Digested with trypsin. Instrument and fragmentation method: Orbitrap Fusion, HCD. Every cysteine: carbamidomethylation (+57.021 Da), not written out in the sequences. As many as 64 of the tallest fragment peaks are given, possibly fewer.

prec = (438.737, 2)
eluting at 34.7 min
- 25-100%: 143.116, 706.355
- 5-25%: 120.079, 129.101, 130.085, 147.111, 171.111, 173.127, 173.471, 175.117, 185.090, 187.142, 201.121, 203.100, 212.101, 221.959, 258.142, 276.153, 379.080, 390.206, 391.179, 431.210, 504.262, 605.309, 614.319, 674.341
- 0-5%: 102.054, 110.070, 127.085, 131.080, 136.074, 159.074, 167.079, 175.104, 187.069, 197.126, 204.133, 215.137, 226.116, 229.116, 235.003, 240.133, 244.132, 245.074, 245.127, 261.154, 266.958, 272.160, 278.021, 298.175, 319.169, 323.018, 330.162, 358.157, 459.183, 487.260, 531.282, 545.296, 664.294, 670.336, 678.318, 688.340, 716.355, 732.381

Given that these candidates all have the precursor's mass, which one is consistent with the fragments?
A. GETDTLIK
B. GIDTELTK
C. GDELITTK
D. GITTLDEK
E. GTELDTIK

(D)

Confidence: very strong
Labelled peaks: 143.12 is a2+, 706.36 is y6+, 129.10 is y1-H2O+, 276.15 is y2+, 258.14 is y2-H2O+, 147.11 is y1+, 391.18 is y3+, 504.26 is y4+, 605.31 is y5+, 171.11 is b2+, 130.09 is y1-NH3+, 203.10 is internal TT, 185.09 is internal TT-H2O, 431.21 is internal TTLD, 187.14 is internal IT-CO, 201.12 is internal LD-CO, 197.13 is internal IT-H2O, 102.05 is imm. E, 330.16 is internal TLD, 215.14 is internal IT, 688.34 is y6-H2O+, 229.12 is internal LD, 358.16 is internal LDE, 272.16 is b3+, 245.07 is internal DE